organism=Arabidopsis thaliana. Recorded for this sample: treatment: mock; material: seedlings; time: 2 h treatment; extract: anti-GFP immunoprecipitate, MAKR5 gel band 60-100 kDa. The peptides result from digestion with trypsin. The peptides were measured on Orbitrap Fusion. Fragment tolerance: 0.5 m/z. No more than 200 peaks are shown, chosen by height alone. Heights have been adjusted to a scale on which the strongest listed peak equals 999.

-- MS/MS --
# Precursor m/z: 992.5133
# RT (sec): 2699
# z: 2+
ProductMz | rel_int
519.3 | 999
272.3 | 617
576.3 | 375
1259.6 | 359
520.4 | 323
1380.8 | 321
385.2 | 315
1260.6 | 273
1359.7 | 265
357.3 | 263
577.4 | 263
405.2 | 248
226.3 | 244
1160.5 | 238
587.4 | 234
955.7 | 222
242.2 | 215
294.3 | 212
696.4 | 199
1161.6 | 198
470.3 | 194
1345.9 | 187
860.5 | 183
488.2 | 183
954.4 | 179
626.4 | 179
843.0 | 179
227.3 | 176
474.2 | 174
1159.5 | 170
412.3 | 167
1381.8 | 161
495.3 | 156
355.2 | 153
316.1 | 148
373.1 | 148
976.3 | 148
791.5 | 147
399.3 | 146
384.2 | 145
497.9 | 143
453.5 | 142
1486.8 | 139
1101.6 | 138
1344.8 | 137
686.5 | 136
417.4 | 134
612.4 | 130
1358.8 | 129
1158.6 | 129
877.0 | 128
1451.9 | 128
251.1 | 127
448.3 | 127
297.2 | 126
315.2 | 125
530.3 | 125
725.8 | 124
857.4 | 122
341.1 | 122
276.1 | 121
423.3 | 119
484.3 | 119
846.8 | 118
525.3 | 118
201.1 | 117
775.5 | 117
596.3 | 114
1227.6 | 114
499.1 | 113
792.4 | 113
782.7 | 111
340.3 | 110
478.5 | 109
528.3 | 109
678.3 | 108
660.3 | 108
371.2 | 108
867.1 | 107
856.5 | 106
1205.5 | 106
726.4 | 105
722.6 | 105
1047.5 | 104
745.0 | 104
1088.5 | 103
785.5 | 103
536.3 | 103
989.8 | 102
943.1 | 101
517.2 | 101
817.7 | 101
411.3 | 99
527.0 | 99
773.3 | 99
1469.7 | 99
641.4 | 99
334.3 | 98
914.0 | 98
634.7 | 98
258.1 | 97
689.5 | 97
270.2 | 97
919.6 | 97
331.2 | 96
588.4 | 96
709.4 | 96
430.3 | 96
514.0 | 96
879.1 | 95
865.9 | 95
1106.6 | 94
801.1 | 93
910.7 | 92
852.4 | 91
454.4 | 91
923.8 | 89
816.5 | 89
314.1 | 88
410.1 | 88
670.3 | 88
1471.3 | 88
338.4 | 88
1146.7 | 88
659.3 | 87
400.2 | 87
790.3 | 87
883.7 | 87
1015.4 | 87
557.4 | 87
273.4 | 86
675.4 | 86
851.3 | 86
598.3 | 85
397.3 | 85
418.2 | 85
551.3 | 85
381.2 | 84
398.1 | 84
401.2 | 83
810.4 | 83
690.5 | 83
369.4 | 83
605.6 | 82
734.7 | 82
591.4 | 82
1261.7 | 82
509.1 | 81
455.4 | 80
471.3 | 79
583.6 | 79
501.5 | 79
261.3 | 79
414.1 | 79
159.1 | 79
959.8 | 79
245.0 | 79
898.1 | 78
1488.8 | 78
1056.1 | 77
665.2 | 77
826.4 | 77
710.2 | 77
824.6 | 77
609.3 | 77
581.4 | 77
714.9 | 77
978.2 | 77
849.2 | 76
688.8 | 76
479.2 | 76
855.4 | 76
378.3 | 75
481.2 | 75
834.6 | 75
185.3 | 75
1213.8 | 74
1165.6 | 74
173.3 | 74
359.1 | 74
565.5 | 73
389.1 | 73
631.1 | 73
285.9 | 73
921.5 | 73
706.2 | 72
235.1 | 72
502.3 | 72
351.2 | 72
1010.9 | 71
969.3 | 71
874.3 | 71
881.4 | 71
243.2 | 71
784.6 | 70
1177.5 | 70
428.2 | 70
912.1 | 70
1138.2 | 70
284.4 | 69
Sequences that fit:
- VGDILQVTGFYNSAPQFK 99%
Modifications: none
Monoisotopic mass: 1983.0102 Da
Explained intensity: 21%
Backbone bonds with an ion: 11 of 17
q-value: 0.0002
Order not fixed by the main ion series: V1-D3, N12-A14, P15-Q16, F17-K18
Peak assignments:
519.3,y4+
272.3,b3+
1259.6,y11+
520.4,y4+ 13C
385.2,b4+
1260.6,y11+ 13C
405.2,y3-NH3+
294.3,y2+
470.3,a5+
954.4,y8+
626.4,b6+
791.5,y7+
1486.8,y13+
1101.6,y9+
1358.8,y12+
1158.6,y10+
660.3,y6-NH3+
1469.7,y13-NH3+
659.3,y6-H2O+
826.4,b8+
609.3,b6-NH3+
502.3,y4-NH3+